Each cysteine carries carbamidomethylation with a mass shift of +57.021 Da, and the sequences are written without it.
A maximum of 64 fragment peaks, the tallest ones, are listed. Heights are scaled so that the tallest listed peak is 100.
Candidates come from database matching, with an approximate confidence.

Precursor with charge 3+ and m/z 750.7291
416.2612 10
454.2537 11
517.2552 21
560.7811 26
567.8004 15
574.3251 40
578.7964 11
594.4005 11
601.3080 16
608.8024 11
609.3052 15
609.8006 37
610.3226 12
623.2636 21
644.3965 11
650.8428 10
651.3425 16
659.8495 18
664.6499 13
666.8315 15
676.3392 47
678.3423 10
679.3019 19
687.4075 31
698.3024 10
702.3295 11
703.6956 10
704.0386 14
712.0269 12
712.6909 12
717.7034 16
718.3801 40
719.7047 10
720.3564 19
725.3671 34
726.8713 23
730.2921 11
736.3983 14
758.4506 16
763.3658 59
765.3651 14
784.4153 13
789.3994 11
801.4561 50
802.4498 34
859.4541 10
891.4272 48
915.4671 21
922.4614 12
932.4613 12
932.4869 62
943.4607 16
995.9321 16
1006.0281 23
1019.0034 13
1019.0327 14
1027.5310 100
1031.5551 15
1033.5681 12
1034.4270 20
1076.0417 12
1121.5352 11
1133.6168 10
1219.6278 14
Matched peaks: 574.3251 -> y4 | 687.4075 -> y5 +L | 801.4561 -> y6 +N | 932.4869 -> y7 +M | 1031.5551 -> y8 +V | 922.4614 -> y16^2 | 1027.5310 -> y18^2 +PI | 1076.0417 -> y19^2 +P | 717.7034 -> y19^3 | 1219.6278 -> b12 | 610.3226 -> b12^2 | 659.8495 -> b13^2 +V | 725.3671 -> b14^2 +M | 784.4153 -> y6-NH3 | 915.4671 -> y7-NH3 | 1019.0034 -> y18-NH3^2 | 601.3080 -> b12-H2O^2 | 650.8428 -> b13-H2O^2 | 651.3425 -> b13-NH3^2
Hits:
1. VPPIKPNAGEESVMNLDK(carb)LR, 40%

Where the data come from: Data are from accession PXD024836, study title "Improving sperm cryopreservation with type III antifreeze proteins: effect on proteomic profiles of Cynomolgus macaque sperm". Recorded for this sample: organism: Macaca fascicularis; material: sperm. Protease for the digest: trypsin. Spectrometer: timsTOF Pro.